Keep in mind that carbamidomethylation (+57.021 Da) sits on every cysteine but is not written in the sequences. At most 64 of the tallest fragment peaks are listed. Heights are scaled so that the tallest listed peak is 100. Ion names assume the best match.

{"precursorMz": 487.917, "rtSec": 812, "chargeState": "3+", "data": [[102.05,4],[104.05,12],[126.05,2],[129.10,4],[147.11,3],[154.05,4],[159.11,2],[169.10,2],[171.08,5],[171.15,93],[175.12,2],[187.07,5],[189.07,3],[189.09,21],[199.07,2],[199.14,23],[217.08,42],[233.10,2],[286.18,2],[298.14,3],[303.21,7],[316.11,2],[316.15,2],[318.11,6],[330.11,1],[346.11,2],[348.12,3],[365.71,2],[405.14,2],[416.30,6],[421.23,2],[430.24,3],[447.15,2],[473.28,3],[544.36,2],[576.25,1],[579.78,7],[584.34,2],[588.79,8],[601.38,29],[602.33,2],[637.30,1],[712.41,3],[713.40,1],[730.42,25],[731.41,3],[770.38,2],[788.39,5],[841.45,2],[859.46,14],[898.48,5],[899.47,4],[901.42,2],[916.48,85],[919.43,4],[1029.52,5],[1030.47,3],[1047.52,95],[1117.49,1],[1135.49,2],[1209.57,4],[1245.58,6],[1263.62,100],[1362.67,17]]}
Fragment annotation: 147.11 y1 +K, 303.21 y2 +R, 416.30 y3 +I, 544.36 y4 +Q, 601.38 y5 +G, 730.42 y6 +E, 365.71 y6^2+, 859.46 y7 +E, 430.24 y7^2+, 916.48 y8 +G, 1047.52 y9 +M, 588.79 y10^2+ +E, 1263.62 y11 +S, 1362.67 y12 +V, 199.14 b2 +VV, 286.18 b3 +S, 129.10 y1-H2O, 712.41 y6-H2O, 713.40 y6-NH3, 841.45 y7-H2O, 421.23 y7-H2O^2+, 898.48 y8-H2O, 899.47 y8-NH3, 1029.52 y9-H2O, 579.78 y10-H2O^2+, 1245.58 y11-H2O, 171.15 a2, 187.07 GE internal, 189.07 MG internal, 189.09 SE-CO internal, 199.07 SE-H2O internal, 217.08 SE internal, 298.14 VSE-H2O internal, 316.11 GEE internal, 316.15 VSE internal, 318.11 EMG internal, 330.11 SEM-H2O internal, 348.12 SEM internal, 405.14 SEMG internal, 447.15 EMGE internal, 104.05 imm(M)
Likeliest peptide: VVSEMGEEGQIRK
How sure: very high, 99%
PTMs: none
Formula: C60H104N18O22S
Backbone bonds with an ion: 12 of 12
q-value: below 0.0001
Protein: thioredoxin-dependent peroxiredoxin (SMACR_05546, A0A8S8ZXN1)
Measured neutral mass: 1460.729 Da

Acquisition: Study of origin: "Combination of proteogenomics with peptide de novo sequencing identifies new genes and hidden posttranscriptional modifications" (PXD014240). organism=Sordaria macrospora. Sample details: strain: R19027 (wild type); genotype: wild type; genome: PRJNA391581; material: mycelium; time: 7 days; medium: BMM liquid medium; method: trypsin digestion, pH 8. The enzyme used for digestion was trypsin.